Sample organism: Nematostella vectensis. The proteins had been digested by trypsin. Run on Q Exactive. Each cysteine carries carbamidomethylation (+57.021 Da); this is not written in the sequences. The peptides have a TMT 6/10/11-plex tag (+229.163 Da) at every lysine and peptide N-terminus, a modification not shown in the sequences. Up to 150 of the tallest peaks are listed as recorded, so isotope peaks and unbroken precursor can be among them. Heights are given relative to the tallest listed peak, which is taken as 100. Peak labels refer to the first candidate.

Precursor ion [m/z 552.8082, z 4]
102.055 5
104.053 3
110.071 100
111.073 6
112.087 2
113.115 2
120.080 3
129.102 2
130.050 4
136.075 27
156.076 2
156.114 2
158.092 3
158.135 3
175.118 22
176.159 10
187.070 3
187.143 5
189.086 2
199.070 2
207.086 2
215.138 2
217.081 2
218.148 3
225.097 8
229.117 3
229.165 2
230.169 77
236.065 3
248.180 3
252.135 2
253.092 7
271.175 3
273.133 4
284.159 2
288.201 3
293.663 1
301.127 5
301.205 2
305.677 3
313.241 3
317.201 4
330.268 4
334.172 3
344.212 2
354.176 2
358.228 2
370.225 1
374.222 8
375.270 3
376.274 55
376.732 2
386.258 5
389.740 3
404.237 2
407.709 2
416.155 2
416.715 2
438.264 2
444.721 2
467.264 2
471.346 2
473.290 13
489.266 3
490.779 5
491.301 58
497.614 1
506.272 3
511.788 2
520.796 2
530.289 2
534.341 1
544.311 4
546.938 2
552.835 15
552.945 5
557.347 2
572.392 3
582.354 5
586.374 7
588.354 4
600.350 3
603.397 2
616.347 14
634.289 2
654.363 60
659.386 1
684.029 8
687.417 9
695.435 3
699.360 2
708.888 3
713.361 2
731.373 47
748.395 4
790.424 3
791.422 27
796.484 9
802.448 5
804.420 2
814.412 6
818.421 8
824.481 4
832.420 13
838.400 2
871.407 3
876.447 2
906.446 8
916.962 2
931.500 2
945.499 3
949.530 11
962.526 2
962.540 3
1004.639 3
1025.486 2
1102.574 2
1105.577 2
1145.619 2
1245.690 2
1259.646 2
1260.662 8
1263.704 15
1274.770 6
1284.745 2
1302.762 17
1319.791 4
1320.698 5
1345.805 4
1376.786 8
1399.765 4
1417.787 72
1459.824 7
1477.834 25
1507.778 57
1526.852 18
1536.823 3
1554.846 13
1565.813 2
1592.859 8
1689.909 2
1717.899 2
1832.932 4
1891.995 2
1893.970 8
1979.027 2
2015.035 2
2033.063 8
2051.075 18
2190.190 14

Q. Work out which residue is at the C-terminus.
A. It is lysine (K).

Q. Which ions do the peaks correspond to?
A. y1 at 376.274, y2 at 491.301, y3 at 654.363, y4 at 791.422, y5 at 906.446, y6 at 1263.704, y7 at 1376.786, y8 at 1477.834, y9 at 1592.859, y12 at 1891.995, b1 at 317.201, b2 at 374.222, b4 at 616.347, b5 at 731.373, b6 at 832.420, b7 at 945.499, b8 at 1302.762, b9 at 1417.787, b10 at 1554.846, b11 at 1717.899, b12 at 1832.932, y2-H2O at 473.290, y5-H2O 2+ at 444.721, y6-H2O at 1245.690, y8-H2O at 1459.824, b5-H2O at 713.361, b6-H2O at 814.412, b8-H2O at 1284.745, b9-H2O at 1399.765, b10-H2O at 1536.823, a4 at 588.354, a8 at 1274.770, a10 at 1526.852, a11 at 1689.909, internal GE at 187.070, internal TL-CO at 187.143, internal DT-CO at 189.086, internal DT-H2O at 199.070, internal TL at 215.138, internal DT at 217.081, internal DH-CO at 225.097, internal ID at 229.117, internal DH at 253.092, internal HY-CO at 273.133, internal HY at 301.127, internal DHY at 416.155, internal LK at 471.346, internal TLK at 572.392, internal LKD at 586.374, internal DTLK at 687.417, immonium E at 102.055, immonium H at 110.071, immonium Y at 136.075, intact tag at 230.169, immonium H 13C at 111.073

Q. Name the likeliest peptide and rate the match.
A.
- SGEIDTLKDHYDK | 99%

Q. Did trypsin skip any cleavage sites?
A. Missed cleavages: 1; C-terminal to K8.

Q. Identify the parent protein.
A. Thioredoxin domain-containing protein (NEMVEDRAFT_v1g242699, A7S406), residues 157 to 169.